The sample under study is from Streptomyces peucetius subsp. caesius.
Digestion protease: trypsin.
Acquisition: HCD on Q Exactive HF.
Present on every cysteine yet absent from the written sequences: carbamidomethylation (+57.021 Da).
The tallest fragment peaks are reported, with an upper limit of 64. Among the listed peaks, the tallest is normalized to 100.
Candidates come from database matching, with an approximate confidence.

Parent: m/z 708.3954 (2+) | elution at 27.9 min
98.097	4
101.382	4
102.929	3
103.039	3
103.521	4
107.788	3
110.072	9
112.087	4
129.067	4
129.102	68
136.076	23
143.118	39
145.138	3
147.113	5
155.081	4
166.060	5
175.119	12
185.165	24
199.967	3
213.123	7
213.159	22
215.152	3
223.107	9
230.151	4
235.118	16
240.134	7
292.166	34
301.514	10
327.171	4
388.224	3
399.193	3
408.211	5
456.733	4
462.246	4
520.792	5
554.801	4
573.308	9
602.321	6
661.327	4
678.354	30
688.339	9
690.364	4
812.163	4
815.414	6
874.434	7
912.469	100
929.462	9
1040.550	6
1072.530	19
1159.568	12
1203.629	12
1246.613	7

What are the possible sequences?
VIYKPHPFTGTR - very high, 99%

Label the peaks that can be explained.
ion	m/z
Imm-H	110.072
Imm-R-17	112.087
Imm-Y	136.076
y(1)	175.119
a(2)	185.165
b(2)	213.159
PH internal	235.118
YK internal	292.166
y(7)^2	408.211
y(8)^2	456.733
y(9)^2	520.792
y(10)^2	602.321
y(6)-17	661.327
y(6)	678.354
y(7)	815.414
y(8)	912.469
y(9)	1040.550
y(10)	1203.629

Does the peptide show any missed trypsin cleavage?
The peptide contains none.

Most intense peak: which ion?
The ion at m/z 912.469 is y(8), corresponding to the last 8 residues (PHPFTGTR), charge 1+.